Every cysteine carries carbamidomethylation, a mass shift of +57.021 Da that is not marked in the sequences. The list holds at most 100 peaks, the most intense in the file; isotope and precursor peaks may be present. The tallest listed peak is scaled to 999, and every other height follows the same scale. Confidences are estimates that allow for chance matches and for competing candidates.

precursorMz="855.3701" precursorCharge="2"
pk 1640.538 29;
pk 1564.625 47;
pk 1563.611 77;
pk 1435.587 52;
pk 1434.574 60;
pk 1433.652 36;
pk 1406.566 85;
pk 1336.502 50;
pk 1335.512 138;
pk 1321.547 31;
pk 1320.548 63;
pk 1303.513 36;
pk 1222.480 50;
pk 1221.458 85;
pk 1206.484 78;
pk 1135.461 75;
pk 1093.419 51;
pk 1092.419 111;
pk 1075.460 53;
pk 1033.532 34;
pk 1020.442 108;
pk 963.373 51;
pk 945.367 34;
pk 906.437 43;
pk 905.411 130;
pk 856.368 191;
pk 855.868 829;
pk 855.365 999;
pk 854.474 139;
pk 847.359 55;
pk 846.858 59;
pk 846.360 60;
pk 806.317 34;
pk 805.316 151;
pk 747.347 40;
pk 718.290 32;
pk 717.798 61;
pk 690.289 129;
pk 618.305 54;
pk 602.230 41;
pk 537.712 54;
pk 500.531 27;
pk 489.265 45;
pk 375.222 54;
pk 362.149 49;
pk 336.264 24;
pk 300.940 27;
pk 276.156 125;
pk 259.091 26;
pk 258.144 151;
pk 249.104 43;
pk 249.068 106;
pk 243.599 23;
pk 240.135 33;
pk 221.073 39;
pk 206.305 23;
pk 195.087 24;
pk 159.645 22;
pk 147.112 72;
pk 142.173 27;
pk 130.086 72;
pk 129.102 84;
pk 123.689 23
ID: not identified

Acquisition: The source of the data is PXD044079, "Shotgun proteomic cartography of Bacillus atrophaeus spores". In terms of species, the sample is from Bacillus atrophaeus ATCC 9372. Cleaved with trypsin. MS used: Q Exactive HF.